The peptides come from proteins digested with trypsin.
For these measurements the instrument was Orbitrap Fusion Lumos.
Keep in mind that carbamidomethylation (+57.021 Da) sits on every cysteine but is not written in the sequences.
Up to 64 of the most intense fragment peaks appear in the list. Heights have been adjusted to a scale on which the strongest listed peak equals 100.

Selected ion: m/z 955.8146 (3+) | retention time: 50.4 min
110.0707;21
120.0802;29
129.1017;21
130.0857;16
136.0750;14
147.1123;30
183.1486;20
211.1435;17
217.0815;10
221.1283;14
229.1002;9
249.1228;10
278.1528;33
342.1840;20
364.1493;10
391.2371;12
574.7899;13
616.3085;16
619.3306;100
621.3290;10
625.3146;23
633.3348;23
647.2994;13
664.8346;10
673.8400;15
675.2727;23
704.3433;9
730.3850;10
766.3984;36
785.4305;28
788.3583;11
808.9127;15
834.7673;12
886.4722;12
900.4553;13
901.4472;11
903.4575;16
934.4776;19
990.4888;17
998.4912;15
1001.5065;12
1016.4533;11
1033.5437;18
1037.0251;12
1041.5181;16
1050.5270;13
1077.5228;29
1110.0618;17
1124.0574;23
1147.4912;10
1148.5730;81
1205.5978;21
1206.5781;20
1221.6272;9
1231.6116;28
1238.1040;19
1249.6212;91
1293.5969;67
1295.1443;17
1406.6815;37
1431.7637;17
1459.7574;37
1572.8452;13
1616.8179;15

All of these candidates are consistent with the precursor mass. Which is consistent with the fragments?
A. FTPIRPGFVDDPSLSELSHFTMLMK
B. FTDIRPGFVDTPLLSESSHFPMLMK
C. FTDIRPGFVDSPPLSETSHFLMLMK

Answer: B (FTDIRPGFVDTPLLSESSHFPMLMK).

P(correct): 0.99
Fragment annotation: 110.0707 [imm. H], 120.0802 [imm. F], 129.1017 [y1-H2O], 130.0857 [y1-NH3], 147.1123 [y1], 183.1486 [internal PL-CO], 211.1435 [internal PL], 217.0815 [internal TD], 221.1283 [a2], 229.1002 [internal PM], 249.1228 [b2], 278.1528 [y2], 342.1840 [internal PML], 364.1493 [b3], 391.2371 [y3], 574.7899 [b10++], 616.3085 [b5-NH3], 619.3306 [y5], 625.3146 [b11++], 633.3348 [b5], 647.2994 [y11++], 664.8346 [b12-H2O++], 673.8400 [b12++], 730.3850 [b6], 766.3984 [y6], 808.9127 [y14++], 834.7673 [y22+++], 903.4575 [y7], 934.4776 [b8], 990.4888 [y8], 1033.5437 [b9], 1041.5181 [b19-H2O++], 1050.5270 [b19++], 1077.5228 [y9], 1124.0574 [b20++], 1148.5730 [b10], 1221.6272 [a11], 1231.6116 [b11-H2O], 1238.1040 [b22++], 1249.6212 [b11], 1293.5969 [y11], 1406.6815 [y12], 1431.7637 [a13], 1459.7574 [b13], 1572.8452 [b14], 1616.8179 [y14]